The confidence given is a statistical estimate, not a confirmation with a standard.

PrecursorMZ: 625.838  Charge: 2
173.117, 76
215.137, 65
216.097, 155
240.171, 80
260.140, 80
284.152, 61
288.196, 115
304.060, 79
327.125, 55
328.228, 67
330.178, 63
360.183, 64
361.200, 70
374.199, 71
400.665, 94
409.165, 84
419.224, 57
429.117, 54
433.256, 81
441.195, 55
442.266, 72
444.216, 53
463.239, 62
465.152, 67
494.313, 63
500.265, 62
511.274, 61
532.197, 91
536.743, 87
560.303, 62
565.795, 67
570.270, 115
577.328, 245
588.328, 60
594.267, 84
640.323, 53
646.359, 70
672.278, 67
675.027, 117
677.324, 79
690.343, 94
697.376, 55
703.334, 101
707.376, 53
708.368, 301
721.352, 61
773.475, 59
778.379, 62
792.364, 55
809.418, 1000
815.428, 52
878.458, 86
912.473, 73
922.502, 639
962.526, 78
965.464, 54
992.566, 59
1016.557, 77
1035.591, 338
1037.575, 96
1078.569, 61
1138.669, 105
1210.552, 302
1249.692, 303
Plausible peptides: {"SQLITMTVTTR": "99%"}
Calculated mass: 1249.6700 Da | Bond coverage: 5 of 10 | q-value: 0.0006 | Observed mass: 1249.661 Da | Stretches of unproven order: S1-Q2, T7-R11
Labelled peaks:
173.117, 76 [?]
215.137, 65 [?]
216.097, 155 [b2]
240.171, 80 [?]
260.140, 80 [?]
284.152, 61 [?]
288.196, 115 [?]
304.060, 79 [?]
327.125, 55 [?]
328.228, 67 [?]
330.178, 63 [?]
360.183, 64 [y3-NH3]
361.200, 70 [?]
374.199, 71 [?]
400.665, 94 [?]
409.165, 84 [?]
419.224, 57 [?]
429.117, 54 [?]
433.256, 81 [?]
441.195, 55 [?]
442.266, 72 [b4]
444.216, 53 [?]
463.239, 62 [?]
465.152, 67 [?]
494.313, 63 [?]
500.265, 62 [?]
511.274, 61 [?]
532.197, 91 [?]
536.743, 87 [?]
560.303, 62 [y5-NH3]
565.795, 67 [?]
570.270, 115 [?]
577.328, 245 [y5]
588.328, 60 [?]
594.267, 84 [?]
640.323, 53 [?]
646.359, 70 [?]
672.278, 67 [?]
675.027, 117 [?]
677.324, 79 [?]
690.343, 94 [?]
697.376, 55 [?]
703.334, 101 [?]
707.376, 53 [?]
708.368, 301 [y6]
721.352, 61 [?]
773.475, 59 [?]
778.379, 62 [?]
792.364, 55 [?]
809.418, 1000 [y7]
815.428, 52 [?]
878.458, 86 [?]
912.473, 73 [?]
922.502, 639 [y8]
962.526, 78 [?]
965.464, 54 [?]
992.566, 59 [?]
1016.557, 77 [?]
1035.591, 338 [y9]
1037.575, 96 [?]
1078.569, 61 [?]
1138.669, 105 [?]
1210.552, 302 [?]
1249.692, 303 [?]

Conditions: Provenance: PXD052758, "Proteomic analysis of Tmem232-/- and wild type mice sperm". Sampled organism(s): Mus musculus. Recorded for this sample: material: sperm from caudal epididymis; time: 8 weeks old; multiplexed genotypes: Tmem232 knockout and wild type. Digestion protease: trypsin. The mass spectrometer used for acquisition was timsTOF Pro. Note that fragments of known charge are reported as if singly charged.